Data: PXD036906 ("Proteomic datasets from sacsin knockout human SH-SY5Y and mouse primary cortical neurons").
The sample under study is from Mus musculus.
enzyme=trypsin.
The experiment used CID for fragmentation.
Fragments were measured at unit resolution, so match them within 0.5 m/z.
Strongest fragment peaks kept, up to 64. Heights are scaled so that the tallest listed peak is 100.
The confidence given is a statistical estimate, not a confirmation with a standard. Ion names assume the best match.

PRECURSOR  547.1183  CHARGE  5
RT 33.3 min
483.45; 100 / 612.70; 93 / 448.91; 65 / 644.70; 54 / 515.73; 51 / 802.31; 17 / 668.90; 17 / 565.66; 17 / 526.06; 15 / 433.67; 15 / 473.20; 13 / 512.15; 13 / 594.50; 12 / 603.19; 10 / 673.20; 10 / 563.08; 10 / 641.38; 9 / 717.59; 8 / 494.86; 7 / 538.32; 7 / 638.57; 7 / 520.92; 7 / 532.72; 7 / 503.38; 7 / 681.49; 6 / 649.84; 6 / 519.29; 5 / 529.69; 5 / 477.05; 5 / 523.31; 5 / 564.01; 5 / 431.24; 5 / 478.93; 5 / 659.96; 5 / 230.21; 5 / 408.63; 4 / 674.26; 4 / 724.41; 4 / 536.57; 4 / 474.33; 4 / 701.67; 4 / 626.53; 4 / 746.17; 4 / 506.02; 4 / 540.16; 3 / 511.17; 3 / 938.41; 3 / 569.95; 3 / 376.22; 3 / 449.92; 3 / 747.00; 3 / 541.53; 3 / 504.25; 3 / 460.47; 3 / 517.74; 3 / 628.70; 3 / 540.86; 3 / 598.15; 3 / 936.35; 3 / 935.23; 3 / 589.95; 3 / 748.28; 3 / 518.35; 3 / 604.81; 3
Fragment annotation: 376.22 y1, 473.20 y2, 448.91 y6^2, 563.08 y13^3, 431.24 b3, 673.20 b5, 802.31 b6, 433.67 b10^3, 612.70 b15^3 or y9^2, 668.90 y10^2 or b17^3, 474.33 y2 iso1, 674.26 b5 iso1
Candidates:
* (+229.16)-SGGLEESRPRPLPTEPAVRPK(+229.16) | 0.99
Molecular formula: C114[13C]8H205N33[15N]2O35; Explained intensity: 35%; Bonds covered: 8 of 20; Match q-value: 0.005; Protein: Zinc finger SWIM domain-containing protein 8 (Zswim8, Q3UHH1); Organism: Mus musculus; Precursor neutral mass: 2730.555 Da; Residues whose order the peaks leave open: S1-G3, L4-E5, S7-R8, P9-R10, P11-E15, P16-R19